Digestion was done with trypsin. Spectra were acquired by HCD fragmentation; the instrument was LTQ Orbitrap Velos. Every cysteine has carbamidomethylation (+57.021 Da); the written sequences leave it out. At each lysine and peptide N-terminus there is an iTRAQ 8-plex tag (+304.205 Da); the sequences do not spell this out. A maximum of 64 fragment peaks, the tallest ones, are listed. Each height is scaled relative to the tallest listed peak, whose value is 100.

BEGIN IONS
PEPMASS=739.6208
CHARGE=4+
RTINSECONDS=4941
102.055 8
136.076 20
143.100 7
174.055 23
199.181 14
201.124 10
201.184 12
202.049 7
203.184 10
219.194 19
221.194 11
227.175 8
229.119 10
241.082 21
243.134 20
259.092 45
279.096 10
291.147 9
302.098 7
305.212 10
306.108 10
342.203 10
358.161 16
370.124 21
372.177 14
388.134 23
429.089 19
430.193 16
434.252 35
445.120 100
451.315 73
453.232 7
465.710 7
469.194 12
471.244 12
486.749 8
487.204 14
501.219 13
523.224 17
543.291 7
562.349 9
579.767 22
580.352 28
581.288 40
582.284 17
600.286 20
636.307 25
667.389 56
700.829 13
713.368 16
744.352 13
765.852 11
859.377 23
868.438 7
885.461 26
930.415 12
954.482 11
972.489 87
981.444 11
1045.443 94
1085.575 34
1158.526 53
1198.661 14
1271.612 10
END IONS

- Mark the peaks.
  102.06 imm E, 136.08 imm Y, 199.18 int. LL-CO, 201.12 int. IS, 227.18 int. LL, 229.12 int. DL, 241.08 int. EE-H2O, 243.13 int. LE, 259.09 int. EE, 279.10 int. YD, 302.10 int. DAD, 305.21 whole tag, 306.11 int. SW[+31.9898], 342.20 int. DLL, 358.16 int. EEV, 370.12 int. EEE-H2O, 372.18 int. LEE, 388.13 int. EEE, 434.25 b1, 451.32 y1, 471.24 int. DLLE, 486.75 y5++, 487.20 int. EEEV, 501.22 int. LEEE, 543.29 y6++, 562.35 y2-H2O, 581.29 b2, 582.28 b2 isotope, 667.39 y3, 744.35 b3, 859.38 b4, 868.44 y4-NH3, 885.46 y4, 930.42 b5, 954.48 y5-H2O, 972.49 y5, 981.44 b6-CH4SO, 1045.44 b6, 1085.58 y6, 1158.53 b7, 1198.66 y7, 1271.61 b8

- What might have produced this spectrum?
  EM[+15.9949]YDADLLEEEVIISW[+31.9898]SEK
Estimated probability: 0.90

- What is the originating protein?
  Eukaryotic translation initiation factor 5 (Eif5, Q07205, Rattus norvegicus), residues 337 to 355 (not unique: other genes encoding it, 2).

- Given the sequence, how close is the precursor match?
  That is an error of -0.9 ppm, since the calculated m/z is 739.6215.

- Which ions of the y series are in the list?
  y1, y3, y4, y5, y6 and y7.

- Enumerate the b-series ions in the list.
  b1, b2, b3, b4, b5, b6, b7 and b8.